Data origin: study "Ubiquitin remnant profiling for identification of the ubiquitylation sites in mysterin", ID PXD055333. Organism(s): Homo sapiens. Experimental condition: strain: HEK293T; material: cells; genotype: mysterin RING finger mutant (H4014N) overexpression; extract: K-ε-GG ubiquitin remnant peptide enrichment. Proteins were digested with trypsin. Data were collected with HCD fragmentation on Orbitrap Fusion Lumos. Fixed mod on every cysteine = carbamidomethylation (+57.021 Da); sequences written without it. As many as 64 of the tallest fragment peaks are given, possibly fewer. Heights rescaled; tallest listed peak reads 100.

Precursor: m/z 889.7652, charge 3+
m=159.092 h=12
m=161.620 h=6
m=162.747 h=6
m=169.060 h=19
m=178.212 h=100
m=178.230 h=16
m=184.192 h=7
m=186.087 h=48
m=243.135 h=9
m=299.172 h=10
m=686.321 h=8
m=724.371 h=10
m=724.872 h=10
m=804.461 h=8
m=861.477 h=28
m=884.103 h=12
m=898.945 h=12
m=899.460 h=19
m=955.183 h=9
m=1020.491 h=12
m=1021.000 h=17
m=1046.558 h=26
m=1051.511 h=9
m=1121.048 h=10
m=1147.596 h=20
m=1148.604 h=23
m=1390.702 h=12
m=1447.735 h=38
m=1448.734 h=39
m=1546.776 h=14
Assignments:
804.46,y7+
861.48,y8+ +G
1046.56,y10+ +GQ
1147.60,y11+ +T
1390.70,y13+ +GW
1447.74,y14+ +G
724.37,y14++
1546.78,y15+ +V
898.95,y17++ +SY
1020.49,y19++ +GW
186.09,b2+ +GQ
299.17,b3+ +I
169.06,b2-NH3+
884.10,precursor-NH3+++
243.14,internal IE
159.09,imm(W)
724.87,y14++ isotope
1021.00,y19++ isotope
1148.60,y11+ isotope
1448.73,y14+ isotope
Best match: GQIEEAGWSYVGGWTGQGGSK(gg)LGTK
Confidence: strong, 85%
Next best: GQIEEAGWSYVGGWTGQGGSKLGTK(gg) [very weak, 5%]
The site of the modification is ambiguous.
Monoisotopic mass: 2666.2725 Da | Mass error: +0.5 ppm | Intensity explained: 67% | Bond coverage: 11 of 24 | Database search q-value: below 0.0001 | From protein: ATP-dependent 6-phosphofructokinase, muscle type (PFKM, P08237) | Species: Homo sapiens | Observed mass: 2666.274 Da | Stretches of unproven order: G1-Q2, E4-A6, G7-W8, S9-Y10, G13-W14, G16-Q17, G19-K25